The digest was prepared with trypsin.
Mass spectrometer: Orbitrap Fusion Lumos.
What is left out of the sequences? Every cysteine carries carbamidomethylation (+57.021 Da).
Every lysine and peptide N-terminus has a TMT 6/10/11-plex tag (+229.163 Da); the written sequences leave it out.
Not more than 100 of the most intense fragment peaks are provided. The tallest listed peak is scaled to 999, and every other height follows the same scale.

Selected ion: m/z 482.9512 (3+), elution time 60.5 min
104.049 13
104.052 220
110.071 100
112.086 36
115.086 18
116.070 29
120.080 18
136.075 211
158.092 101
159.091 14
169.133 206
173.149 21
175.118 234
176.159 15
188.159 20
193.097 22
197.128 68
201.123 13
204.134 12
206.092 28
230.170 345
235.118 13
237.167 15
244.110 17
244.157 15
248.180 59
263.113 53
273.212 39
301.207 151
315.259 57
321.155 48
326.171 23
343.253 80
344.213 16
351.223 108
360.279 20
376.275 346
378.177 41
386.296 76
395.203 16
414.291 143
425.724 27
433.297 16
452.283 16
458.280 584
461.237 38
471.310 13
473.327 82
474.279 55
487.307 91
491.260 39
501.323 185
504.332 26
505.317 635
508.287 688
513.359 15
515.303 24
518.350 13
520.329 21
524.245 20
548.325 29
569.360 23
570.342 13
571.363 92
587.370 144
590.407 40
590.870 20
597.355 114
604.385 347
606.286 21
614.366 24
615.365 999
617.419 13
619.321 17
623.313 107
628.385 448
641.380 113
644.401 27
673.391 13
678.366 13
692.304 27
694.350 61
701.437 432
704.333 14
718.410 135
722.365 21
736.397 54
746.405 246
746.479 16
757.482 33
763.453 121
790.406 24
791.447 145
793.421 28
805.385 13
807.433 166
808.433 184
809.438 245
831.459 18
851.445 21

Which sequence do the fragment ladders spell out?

The precursor has m/z 482.9512 and charge 3+, which gives a neutral mass of 1445.832 Da.

y series, read from the C-terminus, beginning at water plus a proton (19.018):
y1 376.275: +357.257 = K(+229.16)
y2 505.317: +129.042 = E
y3 604.385: +99.068 = V
y4 701.437: +97.052 = P
The last y ion falls 745.40 short of MH+, which corresponds to unidentified residues

The b ions, taken from the N-terminus, build up from a proton (1.007):
b1 301.207: +300.200 = A with the terminal +229.16
b2 414.291: +113.084 = L/I
b3 501.323: +87.032 = S
b4 615.365: +114.042 = N
b5 746.405: +131.040 = M

The assignment is AISNMPVEK, and calculation gives its mass as 1445.832 Da. These steps cannot tell L from I.

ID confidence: very strong, 99%
Peak identities: 376.28 [y1]; 505.32 [y2]; 604.39 [y3]; 701.44 [y4]; 351.22 [y4^2+]; 301.21 [b1]; 414.29 [b2]; 501.32 [b3]; 615.37 [b4]; 746.41 [b5]; 487.31 [y2-H2O]; 244.16 [y2-H2O^2+]; 597.36 [b4-H2O]; 273.21 [a1]; 386.30 [a2]; 473.33 [a3]; 587.37 [a4]; 718.41 [a5]; 169.13 [PV-CO internal]; 197.13 [PV internal]; 201.12 [IS internal]; 326.17 [PVE internal]; 104.05 [imm M]; 230.17 [tag ion]